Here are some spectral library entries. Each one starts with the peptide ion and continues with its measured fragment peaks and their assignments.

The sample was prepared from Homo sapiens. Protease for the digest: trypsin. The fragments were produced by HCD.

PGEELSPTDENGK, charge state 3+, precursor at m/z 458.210
"101.005","204"
"102.055","386" = Imm-E
"104.052","241"
"110.071","242"
"120.080","284"
"129.102","1000" = y1-H2O
"130.086","577" = y1-NH3
"136.075","647"
"147.112","896" = y1
"155.080","198" = b2
"185.163","195"
"187.070","200" = int. GE
"204.132","257" = y2
"215.137","102"
"235.142","92"
"241.081","177"
"258.142","174"
"260.194","235"
"276.153","93"
"284.121","335" = b3
"307.142","171"
"316.112","103" = int. GEE
"362.149","96"
"380.675","729" = y7++
"389.235","93"
"413.165","599" = b4
"426.647","96"
"435.147","103"
"435.653","311"
"498.253","97" = a5
"526.245","275" = b5
"562.242","291" = y5
"634.257","94"
"653.275","93"
"663.289","362" = y6
"673.277","458"
"742.327","183" = y7-H2O
"760.343","406" = y7
"782.325","92"
"783.334","98"
How sure: 99%